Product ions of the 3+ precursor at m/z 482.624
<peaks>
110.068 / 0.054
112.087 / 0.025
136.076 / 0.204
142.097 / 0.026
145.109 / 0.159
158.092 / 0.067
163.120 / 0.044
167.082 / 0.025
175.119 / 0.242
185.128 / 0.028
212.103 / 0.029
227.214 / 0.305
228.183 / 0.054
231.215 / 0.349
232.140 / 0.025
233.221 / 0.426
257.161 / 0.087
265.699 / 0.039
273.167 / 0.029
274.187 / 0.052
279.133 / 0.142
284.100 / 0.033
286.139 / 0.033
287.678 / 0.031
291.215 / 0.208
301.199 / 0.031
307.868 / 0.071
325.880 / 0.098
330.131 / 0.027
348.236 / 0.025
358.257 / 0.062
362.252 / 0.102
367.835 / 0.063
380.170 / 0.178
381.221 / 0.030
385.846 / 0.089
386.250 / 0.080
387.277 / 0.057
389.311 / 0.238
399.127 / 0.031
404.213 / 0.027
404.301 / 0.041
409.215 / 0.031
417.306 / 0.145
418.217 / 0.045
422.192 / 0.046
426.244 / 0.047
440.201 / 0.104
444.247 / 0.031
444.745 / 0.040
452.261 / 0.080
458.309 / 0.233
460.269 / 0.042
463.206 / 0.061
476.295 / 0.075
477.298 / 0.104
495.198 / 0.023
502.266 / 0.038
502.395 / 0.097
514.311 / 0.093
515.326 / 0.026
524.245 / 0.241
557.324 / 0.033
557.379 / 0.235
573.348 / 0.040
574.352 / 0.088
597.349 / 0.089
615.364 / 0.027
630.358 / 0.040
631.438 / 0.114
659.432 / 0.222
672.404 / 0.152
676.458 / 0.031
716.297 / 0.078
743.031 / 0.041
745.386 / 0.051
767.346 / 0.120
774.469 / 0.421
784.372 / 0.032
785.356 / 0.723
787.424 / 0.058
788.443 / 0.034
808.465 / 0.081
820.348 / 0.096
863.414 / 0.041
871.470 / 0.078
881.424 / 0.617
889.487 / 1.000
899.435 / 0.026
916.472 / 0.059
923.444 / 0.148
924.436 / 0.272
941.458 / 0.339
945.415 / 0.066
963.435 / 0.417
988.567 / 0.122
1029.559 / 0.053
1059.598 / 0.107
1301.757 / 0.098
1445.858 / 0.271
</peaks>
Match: [iTRAQ4plex]-K[iTRAQ4plex]LEDDVAIVR - 0.99
Monoisotopic mass: 1444.8493 Da
Share of listed intensity explained: 31%
Bond coverage: 9 of 9
Marked peaks: 889.487: b5, 1445.858: prec, 175.119: y1, 389.311: a1, 557.379: y5, 458.309: y4, 659.432: b3, 145.109: intact tag, 672.404: y6, 417.306: b1, 631.438: a3, 1059.598: b7, 502.395: a2, 257.161: y2-NH3, 871.470: b5-H2O, 158.092: y1-NH3, 916.472: y8, 787.424: y7, 1029.559: y9, 274.187: y2, 265.699: b2(2+), 286.139: internal-DVA, 330.131: internal-DDV, 112.087: immonium R-NH3

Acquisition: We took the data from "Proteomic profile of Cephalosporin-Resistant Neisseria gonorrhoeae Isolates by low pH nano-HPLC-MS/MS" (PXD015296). The analysed material came from Neisseria gonorrhoeae. Sample details: material: cells; medium: GC agar; time: 20 h growth; extract: whole-cell lysate, tryptic peptides; itraq channels: reference strain ATCC 49226 (114) and three cephalosporin-resistant clinical isolates (115, 116, 117). The digest was prepared with trypsin. MS used: Q Exactive.